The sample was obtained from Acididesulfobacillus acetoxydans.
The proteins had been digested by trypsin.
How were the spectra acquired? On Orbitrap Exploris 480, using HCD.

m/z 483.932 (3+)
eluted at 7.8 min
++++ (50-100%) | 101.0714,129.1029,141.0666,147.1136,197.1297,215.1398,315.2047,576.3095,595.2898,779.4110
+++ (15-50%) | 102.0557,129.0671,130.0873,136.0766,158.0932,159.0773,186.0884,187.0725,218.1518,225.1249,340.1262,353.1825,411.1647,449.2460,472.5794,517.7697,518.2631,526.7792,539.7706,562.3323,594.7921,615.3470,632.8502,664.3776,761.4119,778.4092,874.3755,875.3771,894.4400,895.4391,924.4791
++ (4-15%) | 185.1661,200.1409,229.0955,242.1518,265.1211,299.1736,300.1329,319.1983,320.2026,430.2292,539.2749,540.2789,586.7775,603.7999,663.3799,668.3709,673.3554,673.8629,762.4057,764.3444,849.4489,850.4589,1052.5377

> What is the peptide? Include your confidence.
NALVQYKEDNKK (almost certain, 99%)

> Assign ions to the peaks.
y1 147.1136, y6 761.4119, y7 924.4791, y8 1052.5377, y8^2 526.7792, y9^2 576.3095, y10^2 632.8502, y11^2 668.3709, b2 186.0884, b3 299.1736, y1-18 129.1029, y1-17 130.0873, y8-18^2 517.7697, y8-17^2 518.2631, a2 158.0932, immonium Q 101.0714, immonium E 102.0557, immonium Y 136.0766
Probably co-isolated: ELQNNAYGKDPAK (3+), giving y2 218.1518, y3 315.2047, y4 430.2292, y6 615.3470, y7 778.4092, y8 849.4489